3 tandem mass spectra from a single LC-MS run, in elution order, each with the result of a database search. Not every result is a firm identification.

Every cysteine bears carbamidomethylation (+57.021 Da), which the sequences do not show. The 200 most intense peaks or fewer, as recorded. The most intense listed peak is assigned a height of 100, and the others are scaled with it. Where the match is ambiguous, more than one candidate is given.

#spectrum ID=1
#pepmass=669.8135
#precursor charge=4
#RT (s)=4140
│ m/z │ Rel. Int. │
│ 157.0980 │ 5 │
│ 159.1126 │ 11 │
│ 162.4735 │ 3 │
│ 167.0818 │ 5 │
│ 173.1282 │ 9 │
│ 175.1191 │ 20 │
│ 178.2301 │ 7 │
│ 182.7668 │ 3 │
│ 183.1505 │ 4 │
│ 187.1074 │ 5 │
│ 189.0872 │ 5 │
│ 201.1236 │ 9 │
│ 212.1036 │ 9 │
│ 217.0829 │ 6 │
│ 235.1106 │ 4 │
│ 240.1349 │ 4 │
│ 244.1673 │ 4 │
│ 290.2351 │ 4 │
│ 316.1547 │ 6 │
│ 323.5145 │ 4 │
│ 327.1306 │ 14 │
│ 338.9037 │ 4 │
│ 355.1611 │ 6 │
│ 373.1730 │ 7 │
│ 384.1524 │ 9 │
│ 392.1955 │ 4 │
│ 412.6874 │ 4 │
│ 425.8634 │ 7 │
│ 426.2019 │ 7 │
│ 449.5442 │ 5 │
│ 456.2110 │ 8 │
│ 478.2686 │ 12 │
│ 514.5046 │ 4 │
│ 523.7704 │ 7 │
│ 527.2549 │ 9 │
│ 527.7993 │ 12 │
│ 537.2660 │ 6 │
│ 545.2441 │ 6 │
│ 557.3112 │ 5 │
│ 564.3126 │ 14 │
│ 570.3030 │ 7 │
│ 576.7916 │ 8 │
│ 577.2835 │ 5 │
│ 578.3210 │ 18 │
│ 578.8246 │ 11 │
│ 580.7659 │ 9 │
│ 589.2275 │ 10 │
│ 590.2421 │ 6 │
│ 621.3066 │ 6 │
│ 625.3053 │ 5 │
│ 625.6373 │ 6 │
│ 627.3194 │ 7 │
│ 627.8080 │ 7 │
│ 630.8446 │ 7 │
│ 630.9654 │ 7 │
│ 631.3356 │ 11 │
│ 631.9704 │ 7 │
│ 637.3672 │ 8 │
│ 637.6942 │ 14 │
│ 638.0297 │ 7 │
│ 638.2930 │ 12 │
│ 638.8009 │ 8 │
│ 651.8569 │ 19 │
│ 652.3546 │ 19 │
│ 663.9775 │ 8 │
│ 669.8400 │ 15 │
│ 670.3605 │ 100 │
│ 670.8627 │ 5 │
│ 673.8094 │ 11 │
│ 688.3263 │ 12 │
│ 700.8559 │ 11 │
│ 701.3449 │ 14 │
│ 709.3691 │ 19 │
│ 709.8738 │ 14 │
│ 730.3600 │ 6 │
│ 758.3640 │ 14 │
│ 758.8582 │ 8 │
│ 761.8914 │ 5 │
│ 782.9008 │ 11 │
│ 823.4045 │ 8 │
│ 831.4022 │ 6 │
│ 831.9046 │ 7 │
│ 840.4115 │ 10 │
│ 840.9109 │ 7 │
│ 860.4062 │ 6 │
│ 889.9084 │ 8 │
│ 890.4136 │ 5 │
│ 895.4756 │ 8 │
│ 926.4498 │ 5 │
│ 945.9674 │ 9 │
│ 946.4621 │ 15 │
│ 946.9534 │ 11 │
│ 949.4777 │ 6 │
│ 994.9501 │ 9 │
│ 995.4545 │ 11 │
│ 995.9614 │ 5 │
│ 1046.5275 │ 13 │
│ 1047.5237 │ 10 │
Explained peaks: 175.1191 is y1 +R, 527.2549 is y9++, 576.7916 is y10++ +V, 627.3194 is y11++ +T, 700.8559 is y12++ +F, 758.3640 is y13++ +D, 831.9046 is y14++ +F, 994.9501 is y17++ +PND, 157.0980 is b2 +VG, 373.1730 is b4 +DT, 688.3263 is b7 +SLD, 478.2686 is y9-H3PO4++, 527.7993 is y10-H3PO4++, 578.3210 is y11-H3PO4++, 651.8569 is y12-H3PO4++, 709.3691 is y13-H3PO4++, 782.9008 is y14-H3PO4++, 840.4115 is y15-H3PO4++, 945.9674 is y17-H3PO4++, 355.1611 is b4-H2O, 316.1547 is int SLD, 327.1306 is int DPN, 589.2275 is int PNDFD, 578.8246 is y11-H3PO4++ isotope, 652.3546 is y12-H3PO4++ isotope, 709.8738 is y13-H3PO4++ isotope, 840.9109 is y15-H3PO4++ isotope, 946.4621 is y17-H3PO4++ isotope, 995.4545 is y17++ isotope, 995.9614 is y17++ 2nd isotope
Candidates, best first:
  VGDTSLDPNDFDFTVTGRGS(ph)PSRR | 50%
  VGDTSLDPNDFDFTVT(ph)GRGSPSRR | 25%
  VGDTSLDPNDFDFTVTGRGSPS(ph)RR | 10%
Localization is not certain.

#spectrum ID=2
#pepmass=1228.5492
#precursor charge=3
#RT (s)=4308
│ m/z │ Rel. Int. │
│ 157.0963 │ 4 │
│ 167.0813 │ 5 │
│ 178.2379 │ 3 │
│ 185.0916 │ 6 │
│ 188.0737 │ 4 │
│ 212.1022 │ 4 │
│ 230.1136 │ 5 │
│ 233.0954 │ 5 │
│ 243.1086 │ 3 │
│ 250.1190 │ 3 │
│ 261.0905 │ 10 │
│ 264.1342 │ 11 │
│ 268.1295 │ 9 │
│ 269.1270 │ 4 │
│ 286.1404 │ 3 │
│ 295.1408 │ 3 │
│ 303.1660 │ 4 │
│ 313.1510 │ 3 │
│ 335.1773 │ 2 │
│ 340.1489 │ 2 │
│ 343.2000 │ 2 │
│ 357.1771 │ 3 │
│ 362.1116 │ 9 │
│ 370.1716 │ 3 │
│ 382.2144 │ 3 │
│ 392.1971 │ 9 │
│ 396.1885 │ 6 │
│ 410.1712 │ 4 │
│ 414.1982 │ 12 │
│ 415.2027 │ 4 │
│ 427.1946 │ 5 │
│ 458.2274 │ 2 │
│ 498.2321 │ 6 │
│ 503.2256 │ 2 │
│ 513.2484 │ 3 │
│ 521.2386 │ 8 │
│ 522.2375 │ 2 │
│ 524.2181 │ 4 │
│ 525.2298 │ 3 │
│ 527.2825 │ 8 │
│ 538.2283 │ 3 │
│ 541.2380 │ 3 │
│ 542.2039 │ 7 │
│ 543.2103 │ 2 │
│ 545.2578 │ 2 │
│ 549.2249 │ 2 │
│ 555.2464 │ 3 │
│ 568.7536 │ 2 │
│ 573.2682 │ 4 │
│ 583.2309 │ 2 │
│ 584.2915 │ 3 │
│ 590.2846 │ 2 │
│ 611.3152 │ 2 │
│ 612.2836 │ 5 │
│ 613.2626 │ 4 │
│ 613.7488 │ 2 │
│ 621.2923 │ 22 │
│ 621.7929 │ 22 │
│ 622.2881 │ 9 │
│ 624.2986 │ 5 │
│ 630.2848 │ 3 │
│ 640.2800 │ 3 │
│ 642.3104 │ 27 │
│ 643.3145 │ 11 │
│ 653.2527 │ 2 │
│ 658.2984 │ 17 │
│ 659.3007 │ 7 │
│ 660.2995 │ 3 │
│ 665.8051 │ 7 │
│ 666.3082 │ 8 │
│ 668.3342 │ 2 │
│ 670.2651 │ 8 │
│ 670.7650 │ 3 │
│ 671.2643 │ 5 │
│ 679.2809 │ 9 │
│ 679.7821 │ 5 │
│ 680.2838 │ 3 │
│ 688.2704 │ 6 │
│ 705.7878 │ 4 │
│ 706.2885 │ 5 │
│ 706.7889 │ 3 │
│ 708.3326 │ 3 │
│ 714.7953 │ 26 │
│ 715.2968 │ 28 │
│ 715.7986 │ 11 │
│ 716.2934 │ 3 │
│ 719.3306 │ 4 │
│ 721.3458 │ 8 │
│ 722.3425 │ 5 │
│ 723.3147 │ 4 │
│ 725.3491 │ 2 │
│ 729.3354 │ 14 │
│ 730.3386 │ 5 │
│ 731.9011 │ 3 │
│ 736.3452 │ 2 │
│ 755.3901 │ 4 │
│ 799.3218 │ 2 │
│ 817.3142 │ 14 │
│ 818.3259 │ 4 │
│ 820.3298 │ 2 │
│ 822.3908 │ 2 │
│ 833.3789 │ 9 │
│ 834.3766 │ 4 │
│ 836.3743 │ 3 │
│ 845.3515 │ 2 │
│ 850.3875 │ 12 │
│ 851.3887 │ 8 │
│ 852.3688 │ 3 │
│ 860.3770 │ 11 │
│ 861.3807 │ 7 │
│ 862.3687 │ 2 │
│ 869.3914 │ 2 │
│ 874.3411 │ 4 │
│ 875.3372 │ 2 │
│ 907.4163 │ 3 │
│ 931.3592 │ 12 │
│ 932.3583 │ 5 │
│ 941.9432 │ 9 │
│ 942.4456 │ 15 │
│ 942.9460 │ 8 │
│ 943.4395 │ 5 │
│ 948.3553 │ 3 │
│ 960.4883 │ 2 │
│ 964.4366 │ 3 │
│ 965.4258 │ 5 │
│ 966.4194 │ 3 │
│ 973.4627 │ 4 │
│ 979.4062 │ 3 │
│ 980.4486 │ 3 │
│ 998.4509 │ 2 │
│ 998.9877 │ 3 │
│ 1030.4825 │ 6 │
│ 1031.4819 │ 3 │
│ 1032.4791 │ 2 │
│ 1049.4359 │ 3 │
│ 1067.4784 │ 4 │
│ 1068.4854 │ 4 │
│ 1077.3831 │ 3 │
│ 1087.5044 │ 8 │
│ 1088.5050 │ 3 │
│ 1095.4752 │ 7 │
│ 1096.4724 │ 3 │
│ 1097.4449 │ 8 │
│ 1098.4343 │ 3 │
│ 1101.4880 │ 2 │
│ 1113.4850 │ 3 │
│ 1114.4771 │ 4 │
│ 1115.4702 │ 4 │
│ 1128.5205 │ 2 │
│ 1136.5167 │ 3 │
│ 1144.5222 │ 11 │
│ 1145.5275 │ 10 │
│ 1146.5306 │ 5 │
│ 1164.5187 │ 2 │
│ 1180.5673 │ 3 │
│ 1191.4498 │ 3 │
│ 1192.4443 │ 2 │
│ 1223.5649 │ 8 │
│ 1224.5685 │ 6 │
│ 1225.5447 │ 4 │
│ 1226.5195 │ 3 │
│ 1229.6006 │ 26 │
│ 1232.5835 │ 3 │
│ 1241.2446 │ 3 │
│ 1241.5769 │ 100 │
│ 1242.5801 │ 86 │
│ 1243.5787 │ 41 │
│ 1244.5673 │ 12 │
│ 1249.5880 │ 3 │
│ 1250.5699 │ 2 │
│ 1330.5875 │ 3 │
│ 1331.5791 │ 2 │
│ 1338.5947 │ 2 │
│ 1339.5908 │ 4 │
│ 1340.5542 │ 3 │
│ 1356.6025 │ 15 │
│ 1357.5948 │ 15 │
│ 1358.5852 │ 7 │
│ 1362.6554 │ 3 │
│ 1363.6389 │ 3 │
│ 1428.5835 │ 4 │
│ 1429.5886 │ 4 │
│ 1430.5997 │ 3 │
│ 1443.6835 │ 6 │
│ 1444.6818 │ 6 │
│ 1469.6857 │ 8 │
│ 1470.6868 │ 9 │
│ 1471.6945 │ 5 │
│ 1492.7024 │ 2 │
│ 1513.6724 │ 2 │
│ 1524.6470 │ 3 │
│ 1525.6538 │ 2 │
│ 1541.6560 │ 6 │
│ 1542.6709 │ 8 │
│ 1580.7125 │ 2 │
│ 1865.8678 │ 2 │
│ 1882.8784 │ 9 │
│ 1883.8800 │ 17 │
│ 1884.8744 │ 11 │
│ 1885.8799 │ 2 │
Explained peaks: 335.1773 is y3 +GMK, 392.1971 is y4 +G, 521.2386 is y5 +E, 658.2984 is y6 +H, 729.3354 is y7 +A, 860.3770 is y8 +M, 973.4627 is y9 +L, 1030.4825 is y10 +G, 1087.5044 is y11 +G, 1144.5222 is y12 +G, 1241.5769 is y13 +P, 621.2923 is y13++, 1356.6025 is y14 +D, 1469.6857 is y15 +L, 1882.8784 is y19, 941.9432 is y19++, 261.0905 is b2 +ME, 948.3553 is b8, 1191.4498 is b11 +EGG, 503.2256 is y5-H2O, 1223.5649 is y13-H2O, 612.2836 is y13-H2O++, 1338.5947 is y14-H2O, 1580.7125 is y16-NH3, 1865.8678 is y19-NH3, 524.2181 is b5-H3PO4, 233.0954 is a2, 212.1022 is int GGP, 268.1295 is int PST-H2O, 269.1270 is int PGGG, 286.1404 is int PST, 295.1408 is int PSQ-H2O, 313.1510 is int PSQ, 343.2000 is int TQL, 357.1771 is int QLD, 362.1116 is int PPS(ph), 370.1716 is int GPSQ, 414.1982 is int PSTQ, 427.1946 is int PSQN, 458.2274 is int TQLD, 498.2321 is int PSQNA, 513.2484 is int PGGGLM, 527.2825 is int PSTQL, 611.3152 is int PSQNAL, 642.3104 is int PSTQLD, 688.2704 is int PPS(ph)PTQ, 415.2027 is int PSTQ isotope, 522.2375 is y5 isotope, 621.7929 is y13++ isotope, 643.3145 is int PSTQLD isotope, 659.3007 is y6 isotope, 660.2995 is y6 2nd isotope, 730.3386 is y7 isotope, 861.3807 is y8 isotope, 942.4456 is y19++ isotope, 942.9460 is y19++ 2nd isotope, 943.4395 is y19++ 3rd isotope, 1031.4819 is y10 isotope, 1032.4791 is y10 2nd isotope, 1088.5050 is y11 isotope, 1145.5275 is y12 isotope, 1146.5306 is y12 2nd isotope, 1192.4443 is b11 isotope, 1224.5685 is y13-H2O isotope, 1242.5801 is y13 isotope, 1243.5787 is y13 2nd isotope, 1339.5908 is y14-H2O isotope, 1357.5948 is y14 isotope, 1470.6868 is y15 isotope, 1471.6945 is y15 2nd isotope, 1883.8800 is y19 isotope, 1884.8744 is y19 2nd isotope, 1885.8799 is y19 3rd isotope
Candidates, best first:
  MEPPS(ph)PTQEGGPSQNALPSTQLDPGGGLMAHEGGMK | 75%
  MEPPSPT(ph)QEGGPSQNALPSTQLDPGGGLMAHEGGMK | 10%
Localization is not certain.

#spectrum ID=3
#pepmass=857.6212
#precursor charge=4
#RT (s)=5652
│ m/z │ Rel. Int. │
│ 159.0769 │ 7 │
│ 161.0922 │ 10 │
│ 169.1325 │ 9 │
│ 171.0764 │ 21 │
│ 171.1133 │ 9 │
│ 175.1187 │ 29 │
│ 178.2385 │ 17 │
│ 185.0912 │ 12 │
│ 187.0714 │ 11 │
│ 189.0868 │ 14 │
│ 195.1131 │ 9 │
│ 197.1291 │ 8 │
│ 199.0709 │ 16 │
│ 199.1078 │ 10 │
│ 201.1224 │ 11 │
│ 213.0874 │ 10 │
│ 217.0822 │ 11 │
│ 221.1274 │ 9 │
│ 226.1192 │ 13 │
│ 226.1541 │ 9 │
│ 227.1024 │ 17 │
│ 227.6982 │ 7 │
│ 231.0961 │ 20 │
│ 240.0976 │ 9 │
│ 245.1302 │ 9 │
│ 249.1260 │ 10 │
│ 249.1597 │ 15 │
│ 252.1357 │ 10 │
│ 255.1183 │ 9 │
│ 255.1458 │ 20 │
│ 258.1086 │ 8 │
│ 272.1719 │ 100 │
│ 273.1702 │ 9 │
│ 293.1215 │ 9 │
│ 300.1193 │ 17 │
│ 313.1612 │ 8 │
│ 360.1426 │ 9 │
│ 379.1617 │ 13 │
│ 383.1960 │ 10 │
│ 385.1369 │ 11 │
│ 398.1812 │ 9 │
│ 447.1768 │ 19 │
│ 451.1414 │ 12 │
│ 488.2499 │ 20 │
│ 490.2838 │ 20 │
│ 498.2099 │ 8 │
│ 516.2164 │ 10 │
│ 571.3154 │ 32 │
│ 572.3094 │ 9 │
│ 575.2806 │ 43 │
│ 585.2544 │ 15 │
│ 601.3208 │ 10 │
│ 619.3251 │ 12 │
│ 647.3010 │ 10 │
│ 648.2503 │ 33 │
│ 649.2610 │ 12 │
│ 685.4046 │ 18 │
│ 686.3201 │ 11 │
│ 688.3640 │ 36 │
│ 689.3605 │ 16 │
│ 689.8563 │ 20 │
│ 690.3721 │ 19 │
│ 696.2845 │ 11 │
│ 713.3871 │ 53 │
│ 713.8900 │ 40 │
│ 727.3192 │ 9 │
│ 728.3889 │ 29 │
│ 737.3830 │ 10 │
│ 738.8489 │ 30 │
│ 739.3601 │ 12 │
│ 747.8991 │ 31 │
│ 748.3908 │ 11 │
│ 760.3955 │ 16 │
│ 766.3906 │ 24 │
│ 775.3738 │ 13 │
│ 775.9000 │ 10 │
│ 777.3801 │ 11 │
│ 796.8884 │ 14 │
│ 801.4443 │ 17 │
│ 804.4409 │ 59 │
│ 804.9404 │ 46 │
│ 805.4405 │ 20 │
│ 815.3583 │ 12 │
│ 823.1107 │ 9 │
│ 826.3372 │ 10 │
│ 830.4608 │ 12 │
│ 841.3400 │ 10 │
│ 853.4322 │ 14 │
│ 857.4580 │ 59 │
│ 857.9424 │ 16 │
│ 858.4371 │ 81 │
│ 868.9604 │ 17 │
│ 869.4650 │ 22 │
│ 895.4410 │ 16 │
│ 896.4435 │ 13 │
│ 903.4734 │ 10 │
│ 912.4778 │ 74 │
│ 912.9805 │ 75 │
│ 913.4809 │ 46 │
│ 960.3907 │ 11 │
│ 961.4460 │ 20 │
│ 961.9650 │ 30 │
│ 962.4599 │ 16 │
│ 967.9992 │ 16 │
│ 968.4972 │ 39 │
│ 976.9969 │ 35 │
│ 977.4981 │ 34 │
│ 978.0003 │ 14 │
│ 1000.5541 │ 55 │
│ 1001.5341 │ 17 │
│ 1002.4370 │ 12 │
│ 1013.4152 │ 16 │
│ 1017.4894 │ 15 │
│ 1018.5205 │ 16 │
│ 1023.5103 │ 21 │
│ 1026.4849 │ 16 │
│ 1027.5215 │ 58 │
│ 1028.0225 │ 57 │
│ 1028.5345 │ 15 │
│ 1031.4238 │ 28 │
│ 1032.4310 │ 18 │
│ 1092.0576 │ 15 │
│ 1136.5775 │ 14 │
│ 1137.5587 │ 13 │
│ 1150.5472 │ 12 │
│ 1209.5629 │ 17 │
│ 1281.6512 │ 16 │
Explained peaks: 175.1187 is y1 +R, 272.1719 is y2 +P, 488.2499 is y4 +SE, 575.2806 is y5 +S, 688.3640 is y6 +L, 801.4443 is y7 +L, 713.3871 is y12++, 796.8884 is y13++ +S(ph), 853.4322 is y14++ +L, 189.0868 is b2 +ST, 447.1768 is b4 +EE, 647.3010 is b6 +SL, 255.1458 is y2-NH3, 912.4778 is y8-H2O, 747.8991 is y13-H3PO4++, 804.4409 is y14-H3PO4++, 868.9604 is y15-H3PO4++, 976.9969 is y17-H3PO4++, 1017.4894 is y17-NH3++, 1027.5215 is y18-H3PO4++, 1136.5775 is y20-H3PO4++, 171.0764 is b2-H2O, 300.1193 is b3-H2O, 960.3907 is b9-H3PO4, 1031.4238 is b10-H3PO4, 161.0922 is a2, 159.0769 is int DA-CO, 187.0714 is int DA, 199.0709 is int ES-H2O, 199.1078 is int EP-CO, 201.1224 is int SL, 213.0874 is int TE-H2O, 217.0822 is int ES, 221.1274 is int FT-CO, 227.1024 is int EP, 231.0961 is int TE, 249.1260 is int FT, 360.1426 is int TEE, 713.8900 is y12++ isotope, 804.9404 is y14-H3PO4++ isotope, 805.4405 is y14-H3PO4++ 2nd isotope, 869.4650 is y15-H3PO4++ isotope, 913.4809 is y8-H2O isotope, 977.4981 is y17-H3PO4++ isotope, 978.0003 is y17-H3PO4++ 2nd isotope, 1028.0225 is y18-H3PO4++ isotope, 1032.4310 is b10-H3PO4 isotope
Candidates, best first:
  STEESLS(ph)EDAFTESELS(ph)PIREELLSSEPR | 45%
  STEES(ph)LSEDAFTESELS(ph)PIREELLSSEPR | 40%
Localization is not certain.

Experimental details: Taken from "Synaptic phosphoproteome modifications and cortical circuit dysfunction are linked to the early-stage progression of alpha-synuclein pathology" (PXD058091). Taxon: Mus musculus. Cortex homogenized in ammonium bicarbonate with inhibitors, acetone precipitated, reduced/alkylated (iodoethanol), barocycler trypsin digestion, C18 desalting, PolyMAC phosphopeptide enrichment; nanoLC C18 160-min gradient, Orbitrap Fusion Lumos DDA HCD. The digesting enzyme was trypsin. The fragmentation method was HCD, and the measurements were made on Orbitrap Fusion Lumos.